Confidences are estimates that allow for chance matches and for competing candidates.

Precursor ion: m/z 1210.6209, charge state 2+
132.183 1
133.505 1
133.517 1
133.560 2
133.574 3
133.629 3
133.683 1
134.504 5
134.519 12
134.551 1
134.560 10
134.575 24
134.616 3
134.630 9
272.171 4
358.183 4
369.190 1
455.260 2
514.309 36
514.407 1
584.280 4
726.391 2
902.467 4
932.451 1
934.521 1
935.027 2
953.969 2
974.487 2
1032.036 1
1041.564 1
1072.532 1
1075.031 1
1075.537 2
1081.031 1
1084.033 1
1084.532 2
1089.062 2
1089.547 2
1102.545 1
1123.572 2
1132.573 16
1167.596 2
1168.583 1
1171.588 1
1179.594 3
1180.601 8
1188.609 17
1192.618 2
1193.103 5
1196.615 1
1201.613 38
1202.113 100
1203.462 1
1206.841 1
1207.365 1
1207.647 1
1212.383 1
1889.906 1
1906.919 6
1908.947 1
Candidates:
1) SRNPEAYRELYTITPDKNPR | 90%
Mods: none; Chemical formula: C105H166N32O34; Calculated mass: 2419.2244 Da; Backbone bonds with an ion: 9 of 19; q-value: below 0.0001; Protein: Aconitate hydratase (Amuc_0904, B2UQK1); Organism: Akkermansia muciniphila; Residues the ladder does not order: S1-R2, P4-E5, A6-R8, E9-Y11, T12-T14, P15-D16, K17-N18
Peak annotations: [(272.171, "y(2)"), (358.183, "b(3)"), (369.190, "y(3)-NH3"), (514.309, "y(4)"), (584.280, "b(5)"), (726.391, "y(6)"), (953.969, "b(16)^2"), (974.487, "b(8)"), (1032.036, "y(17)^2"), (1041.564, "y(9)"), (1075.031, "b(18)^2"), (1075.537, "b(18)^2 iso1"), (1089.062, "y(18)^2"), (1123.572, "b(19)^2"), (1201.613, "precursor-H2O^2"), (1202.113, "precursor-NH3^2"), (1889.906, "b(16)-NH3"), (1906.919, "b(16)")]

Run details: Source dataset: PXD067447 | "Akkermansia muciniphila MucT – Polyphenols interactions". The biological material was derived from Akkermansia muciniphila ATCC BAA-835. Conditions of this sample: strain: MucT (ATCC BAA-835); material: cells; medium: basal medium; treatment: vehicle control; time: 21 h. Enzymatic digestion was performed using trypsin. Which instrument and fragmentation? Orbitrap Exploris 480 and HCD.